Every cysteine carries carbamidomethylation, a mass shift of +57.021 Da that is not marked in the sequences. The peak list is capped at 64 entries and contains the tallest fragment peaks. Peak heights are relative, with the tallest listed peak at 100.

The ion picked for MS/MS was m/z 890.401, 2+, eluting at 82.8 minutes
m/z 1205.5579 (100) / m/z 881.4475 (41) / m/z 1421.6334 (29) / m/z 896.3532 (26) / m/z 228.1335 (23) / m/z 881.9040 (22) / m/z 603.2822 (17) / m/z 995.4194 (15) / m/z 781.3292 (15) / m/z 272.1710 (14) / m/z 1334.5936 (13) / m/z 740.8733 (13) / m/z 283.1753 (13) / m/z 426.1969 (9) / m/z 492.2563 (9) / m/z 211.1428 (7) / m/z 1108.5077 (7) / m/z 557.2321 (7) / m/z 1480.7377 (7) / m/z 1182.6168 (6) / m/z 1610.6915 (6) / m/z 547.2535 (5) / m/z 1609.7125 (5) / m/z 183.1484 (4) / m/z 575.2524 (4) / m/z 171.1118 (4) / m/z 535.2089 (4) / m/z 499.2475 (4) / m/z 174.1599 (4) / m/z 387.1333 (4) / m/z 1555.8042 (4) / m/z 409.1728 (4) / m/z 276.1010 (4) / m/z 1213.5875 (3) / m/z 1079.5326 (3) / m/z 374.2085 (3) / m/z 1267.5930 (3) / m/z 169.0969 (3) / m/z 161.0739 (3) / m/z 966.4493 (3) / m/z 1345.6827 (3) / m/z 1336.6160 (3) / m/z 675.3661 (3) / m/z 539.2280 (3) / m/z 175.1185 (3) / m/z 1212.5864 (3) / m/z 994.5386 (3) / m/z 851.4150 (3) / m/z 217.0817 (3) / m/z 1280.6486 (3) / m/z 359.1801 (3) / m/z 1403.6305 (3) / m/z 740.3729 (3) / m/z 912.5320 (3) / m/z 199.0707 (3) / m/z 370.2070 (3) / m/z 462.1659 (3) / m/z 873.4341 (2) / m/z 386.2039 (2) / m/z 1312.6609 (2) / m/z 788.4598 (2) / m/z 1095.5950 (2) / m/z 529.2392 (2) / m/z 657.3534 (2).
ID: GIGMSEPLVDCEGYPR, 0.99
Mods: only the fixed ones
Matched intensity: 59%
Cleavages seen: 12 of 15
Neutral mass: 1778.787 Da
Stretches of unproven order: G1-I2, C11-E12, G13-Y14
Fragment matches:
m/z 1205.5579 (100) = y10 / m/z 881.4475 (41) = unassigned / m/z 1421.6334 (29) = y12 / m/z 896.3532 (26) = y7 / m/z 228.1335 (23) = b3 / m/z 881.9040 (22) = unassigned / m/z 603.2822 (17) = y10++ / m/z 995.4194 (15) = y8 / m/z 781.3292 (15) = y6 / m/z 272.1710 (14) = y2 / m/z 1334.5936 (13) = y11 / m/z 740.8733 (13) = unassigned / m/z 283.1753 (13) = unassigned / m/z 426.1969 (9) = unassigned / m/z 492.2563 (9) = y4 / m/z 211.1428 (7) = int(PL) / m/z 1108.5077 (7) = y9 / m/z 557.2321 (7) = b6-H2O / m/z 1480.7377 (7) = unassigned / m/z 1182.6168 (6) = unassigned / m/z 1610.6915 (6) = unassigned / m/z 547.2535 (5) = a6 / m/z 1609.7125 (5) = unassigned / m/z 183.1484 (4) = int(PL-CO) / m/z 575.2524 (4) = b6 / m/z 171.1118 (4) = b2 / m/z 535.2089 (4) = unassigned / m/z 499.2475 (4) = unassigned / m/z 174.1599 (4) = unassigned / m/z 387.1333 (4) = unassigned / m/z 1555.8042 (4) = unassigned / m/z 409.1728 (4) = unassigned / m/z 276.1010 (4) = int(GMS) / m/z 1213.5875 (3) = unassigned / m/z 1079.5326 (3) = unassigned / m/z 374.2085 (3) = unassigned / m/z 1267.5930 (3) = unassigned / m/z 169.0969 (3) = unassigned / m/z 161.0739 (3) = unassigned / m/z 966.4493 (3) = unassigned / m/z 1345.6827 (3) = unassigned / m/z 1336.6160 (3) = unassigned / m/z 675.3661 (3) = unassigned / m/z 539.2280 (3) = unassigned / m/z 175.1185 (3) = y1 / m/z 1212.5864 (3) = unassigned / m/z 994.5386 (3) = unassigned / m/z 851.4150 (3) = unassigned / m/z 217.0817 (3) = int(SE) / m/z 1280.6486 (3) = unassigned / m/z 359.1801 (3) = unassigned / m/z 1403.6305 (3) = y12-H2O / m/z 740.3729 (3) = unassigned / m/z 912.5320 (3) = unassigned / m/z 199.0707 (3) = int(SE-H2O) / m/z 370.2070 (3) = unassigned / m/z 462.1659 (3) = unassigned / m/z 873.4341 (2) = unassigned / m/z 386.2039 (2) = unassigned / m/z 1312.6609 (2) = unassigned / m/z 788.4598 (2) = unassigned / m/z 1095.5950 (2) = unassigned / m/z 529.2392 (2) = unassigned / m/z 657.3534 (2) = unassigned.

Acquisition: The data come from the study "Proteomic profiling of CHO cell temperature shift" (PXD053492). The biological material was derived from Cricetulus griseus. Enzyme: trypsin. Spectra were recorded on Orbitrap Eclipse using HCD fragmentation.